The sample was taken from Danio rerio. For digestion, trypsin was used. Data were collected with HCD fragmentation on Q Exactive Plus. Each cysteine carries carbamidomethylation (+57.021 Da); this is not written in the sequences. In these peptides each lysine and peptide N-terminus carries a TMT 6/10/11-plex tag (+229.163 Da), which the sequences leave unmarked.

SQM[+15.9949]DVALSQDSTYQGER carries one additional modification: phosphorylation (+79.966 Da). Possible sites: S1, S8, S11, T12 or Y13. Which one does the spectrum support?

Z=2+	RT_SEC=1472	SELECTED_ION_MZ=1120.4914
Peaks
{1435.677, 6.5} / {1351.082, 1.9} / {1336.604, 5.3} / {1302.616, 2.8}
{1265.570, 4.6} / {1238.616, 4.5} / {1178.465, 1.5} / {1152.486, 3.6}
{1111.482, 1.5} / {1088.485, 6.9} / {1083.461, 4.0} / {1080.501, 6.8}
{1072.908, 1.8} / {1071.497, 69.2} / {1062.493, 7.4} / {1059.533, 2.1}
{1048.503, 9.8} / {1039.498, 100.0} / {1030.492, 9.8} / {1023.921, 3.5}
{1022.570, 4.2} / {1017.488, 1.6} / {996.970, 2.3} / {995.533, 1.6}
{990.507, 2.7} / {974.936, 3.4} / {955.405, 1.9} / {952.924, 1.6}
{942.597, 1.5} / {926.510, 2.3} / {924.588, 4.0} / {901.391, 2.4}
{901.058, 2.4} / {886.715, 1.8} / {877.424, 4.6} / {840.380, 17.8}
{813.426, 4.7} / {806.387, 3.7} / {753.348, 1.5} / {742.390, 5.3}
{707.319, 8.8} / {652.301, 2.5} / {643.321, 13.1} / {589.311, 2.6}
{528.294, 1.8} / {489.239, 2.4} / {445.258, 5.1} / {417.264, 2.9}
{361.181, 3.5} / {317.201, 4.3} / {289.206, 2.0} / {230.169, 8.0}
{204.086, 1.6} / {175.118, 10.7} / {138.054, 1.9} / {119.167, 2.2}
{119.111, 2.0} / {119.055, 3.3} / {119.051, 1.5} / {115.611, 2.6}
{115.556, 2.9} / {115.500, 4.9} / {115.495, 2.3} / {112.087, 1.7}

The modification is located at S8, i.e. SQM[+15.9949]DVALS[+79.9663]QDSTYQGER. y7+ at 840.380, y8+ at 955.405 and y9+ at 1083.461 can be explained by S8 but not by S11. The modification must be on S8, not on T12, to fit y7+ at 840.380, y8+ at 955.405 and y9+ at 1083.461. The signal assigned to y5+ at 652.301, y7+ at 840.380 and y9+ at 1083.461 is compatible with S8 and not with Y13.

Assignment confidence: 99%
Identified fragments: 175.12 -> y1+, 361.18 -> y3+, 489.24 -> y4+, 652.30 -> y5+, 753.35 -> y6+, 840.38 -> y7+, 955.41 -> y8+, 1083.46 -> y9+, 317.20 -> b1+, 445.26 -> b2+, 707.32 -> b4+, 806.39 -> b5+, 877.42 -> b6+, 990.51 -> b7+, 1152.49 -> y10-H3PO4+, 1265.57 -> y11-H3PO4+, 1336.60 -> y12-H3PO4+, 1435.68 -> y13-H3PO4+, 528.29 -> b3-CH4SO+, 643.32 -> b4-CH4SO+, 742.39 -> b5-CH4SO+, 813.43 -> b6-CH4SO+, 926.51 -> b7-CH4SO+, 1059.53 -> b8-H3PO4+, 1302.62 -> b10-H3PO4+, 289.21 -> a1+, 417.26 -> a2+, 1071.50 -> p-H3PO4++, 1088.49 -> p-CH4SO++, 1111.48 -> p-H2O++, 112.09 -> Imm-R-NH3, 230.17 -> whole tag